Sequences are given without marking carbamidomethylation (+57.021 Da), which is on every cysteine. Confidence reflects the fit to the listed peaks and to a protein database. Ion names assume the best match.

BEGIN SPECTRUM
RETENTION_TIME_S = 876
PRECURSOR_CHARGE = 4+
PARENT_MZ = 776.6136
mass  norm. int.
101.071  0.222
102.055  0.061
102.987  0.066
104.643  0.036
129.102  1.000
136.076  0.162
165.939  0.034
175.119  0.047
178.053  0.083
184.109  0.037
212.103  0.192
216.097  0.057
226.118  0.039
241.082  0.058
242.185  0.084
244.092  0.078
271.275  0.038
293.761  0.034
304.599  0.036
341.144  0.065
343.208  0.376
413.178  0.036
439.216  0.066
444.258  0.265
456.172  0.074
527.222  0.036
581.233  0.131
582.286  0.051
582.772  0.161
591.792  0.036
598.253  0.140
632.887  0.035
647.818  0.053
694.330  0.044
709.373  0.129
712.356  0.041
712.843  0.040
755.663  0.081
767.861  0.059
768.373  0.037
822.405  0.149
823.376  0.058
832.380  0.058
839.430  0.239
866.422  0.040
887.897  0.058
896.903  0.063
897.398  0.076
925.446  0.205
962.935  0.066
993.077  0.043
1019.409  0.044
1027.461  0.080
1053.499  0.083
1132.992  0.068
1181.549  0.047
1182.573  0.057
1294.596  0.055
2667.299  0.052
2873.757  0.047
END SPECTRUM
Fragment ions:
175.119  y1
343.208  y3
444.258  y4
709.373  y6
925.446  y8
1053.499  y9
1181.549  y10
712.356  y12++
962.935  y16++
1027.461  y17++
1132.992  y19++
755.663  y19+++
242.185  b2
839.430  b8
1294.596  b12
647.818  b12++
582.286  y10-H2O++
582.772  y10-NH3++
767.861  y13-H2O++
768.373  y13-NH3++
896.903  y15-NH3++
822.405  b8-NH3
832.380  b15-NH3++
184.109  int(PN-CO)
212.103  int(PN)
216.097  int(QS)
244.092  int(NE)
341.144  int(PNE)
413.178  int(PNNS)
456.172  int(PNED)
527.222  int(PNNSN)
598.253  int(PNNSNA)
101.071  imm. Q
102.055  imm. E
897.398  y15-NH3++ 13C
Best match: LKPNNSNAPNEDQEEEIQQSEQHTPAR, high
Mods: none | Monoisotopic mass: 3102.4239 Da | Matched intensity: 60% | Neutral mass: 3102.425 Da

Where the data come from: In terms of species, the sample is from Homo sapiens. Experimental condition: material: ejaculated spermatozoa. Peptide fragmentation: HCD.